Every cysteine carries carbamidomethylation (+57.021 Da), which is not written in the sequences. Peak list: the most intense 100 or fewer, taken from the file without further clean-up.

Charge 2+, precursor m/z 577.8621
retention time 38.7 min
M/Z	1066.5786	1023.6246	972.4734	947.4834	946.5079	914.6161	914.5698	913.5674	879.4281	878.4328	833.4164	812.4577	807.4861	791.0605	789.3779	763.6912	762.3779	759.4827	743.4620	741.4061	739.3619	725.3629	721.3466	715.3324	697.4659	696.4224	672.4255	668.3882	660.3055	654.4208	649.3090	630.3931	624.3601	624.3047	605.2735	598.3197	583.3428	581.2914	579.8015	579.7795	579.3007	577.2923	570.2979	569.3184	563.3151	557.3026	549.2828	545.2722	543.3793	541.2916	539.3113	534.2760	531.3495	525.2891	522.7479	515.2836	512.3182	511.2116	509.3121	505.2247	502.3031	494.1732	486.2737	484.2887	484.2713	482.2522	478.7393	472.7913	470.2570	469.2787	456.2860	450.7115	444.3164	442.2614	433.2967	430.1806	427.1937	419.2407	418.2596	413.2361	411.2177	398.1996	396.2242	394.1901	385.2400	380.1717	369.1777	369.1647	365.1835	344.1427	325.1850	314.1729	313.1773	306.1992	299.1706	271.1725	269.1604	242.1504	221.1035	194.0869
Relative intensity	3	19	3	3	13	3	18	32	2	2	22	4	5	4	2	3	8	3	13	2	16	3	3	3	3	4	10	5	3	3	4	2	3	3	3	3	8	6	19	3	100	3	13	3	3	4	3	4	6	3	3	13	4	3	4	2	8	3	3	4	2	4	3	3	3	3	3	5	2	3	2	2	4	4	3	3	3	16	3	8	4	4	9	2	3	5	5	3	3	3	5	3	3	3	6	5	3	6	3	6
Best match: LQGLAEVIIAK
Certainty: 99%
PTMs: none; Calculated mass: 1153.7071 Da; Mass error: +2.2 ppm; Cleavages seen: 6 of 10; Observed mass: 1153.710 Da
Marked peaks:
* 242.15 = b2
* 271.17 = a3
* 299.17 = b3
* 413.24 = LAEV internal
* 444.32 = y4
* 543.38 = y5
* 654.42 = y6-H2O
* 672.43 = y6
* 743.46 = y7
* 913.57 = y9
* 914.57 = y9 iso1

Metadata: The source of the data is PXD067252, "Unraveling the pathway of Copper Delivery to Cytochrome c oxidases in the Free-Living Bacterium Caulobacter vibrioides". Sampled organism(s): Caulobacter vibrioides NA1000. The sample: strain: NA1000; material: whole cells. The enzyme used for digestion was trypsin. Tandem mass spectra were obtained on timsTOF Pro.